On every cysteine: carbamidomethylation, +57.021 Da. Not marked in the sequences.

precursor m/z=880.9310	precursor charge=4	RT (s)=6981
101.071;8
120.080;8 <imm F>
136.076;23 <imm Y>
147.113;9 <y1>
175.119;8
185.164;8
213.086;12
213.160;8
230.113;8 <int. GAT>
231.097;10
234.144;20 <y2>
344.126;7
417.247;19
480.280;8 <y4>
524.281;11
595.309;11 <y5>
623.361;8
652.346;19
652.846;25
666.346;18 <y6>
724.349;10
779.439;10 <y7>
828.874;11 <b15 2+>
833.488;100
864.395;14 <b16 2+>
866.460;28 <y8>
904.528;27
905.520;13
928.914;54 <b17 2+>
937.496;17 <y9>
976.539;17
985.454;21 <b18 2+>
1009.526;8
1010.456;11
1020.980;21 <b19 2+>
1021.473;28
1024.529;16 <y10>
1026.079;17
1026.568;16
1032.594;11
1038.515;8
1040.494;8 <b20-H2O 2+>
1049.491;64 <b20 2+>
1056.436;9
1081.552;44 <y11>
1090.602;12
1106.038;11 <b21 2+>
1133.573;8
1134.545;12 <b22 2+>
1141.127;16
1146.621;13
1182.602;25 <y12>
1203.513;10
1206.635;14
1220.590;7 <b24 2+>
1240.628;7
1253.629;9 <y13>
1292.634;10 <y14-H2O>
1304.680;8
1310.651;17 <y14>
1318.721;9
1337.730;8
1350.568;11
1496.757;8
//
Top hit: GGHECVVYDARPESVAELAGLGATGSASLADFVSK (99%)
Theoretical neutral mass: 3519.6940 Da
Mass error: +0.3 ppm
Bonds covered: 19 of 34
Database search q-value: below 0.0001
Observed mass: 3519.695 Da
Probable co-eluting peptide: ETMTEVYRPLYLNQAPLVFTTR [z=3] - y1 175.12, b2 231.10, y4 524.28, y7 833.49, y8 904.53, b8 1010.46, y10 1146.62

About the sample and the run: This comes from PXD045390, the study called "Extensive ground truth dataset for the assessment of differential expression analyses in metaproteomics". Proteolysis: trypsin. MS instrument: Orbitrap Exploris 480 | fragmentation: HCD.